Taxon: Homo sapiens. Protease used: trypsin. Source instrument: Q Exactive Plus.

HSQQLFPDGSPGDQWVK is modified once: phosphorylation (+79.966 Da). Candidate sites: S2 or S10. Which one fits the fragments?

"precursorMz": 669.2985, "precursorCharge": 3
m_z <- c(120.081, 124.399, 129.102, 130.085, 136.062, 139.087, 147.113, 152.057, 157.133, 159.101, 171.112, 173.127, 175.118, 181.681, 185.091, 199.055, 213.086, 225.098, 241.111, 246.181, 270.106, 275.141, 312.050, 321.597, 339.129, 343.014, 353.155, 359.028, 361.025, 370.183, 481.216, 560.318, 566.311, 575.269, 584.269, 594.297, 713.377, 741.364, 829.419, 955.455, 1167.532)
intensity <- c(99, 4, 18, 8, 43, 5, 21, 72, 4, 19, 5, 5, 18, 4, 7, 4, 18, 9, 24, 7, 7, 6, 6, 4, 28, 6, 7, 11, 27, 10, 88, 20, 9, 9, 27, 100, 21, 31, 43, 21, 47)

S10 accounts for b4 at 481.216, b5 at 594.297 and b6 at 741.364, which S2 cannot do. HSQQLFPDGS[+79.9663]PGDQWVK, with S10 as the site.

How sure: 99%
Peak assignments:
mz,ion
594.30,b5
120.08,immonium F
481.22,b4
1167.53,y11-H3PO4
829.42,y7
741.36,b6
584.27,y11-H3PO4++
241.11,b4++
955.46,y9-H3PO4
147.11,y1
560.32,y4
129.10,y1-H2O
213.09,internal PD
225.10,b2
130.09,y1-NH3
185.09,internal PD-CO
246.18,y2
270.11,internal PDG
353.16,b3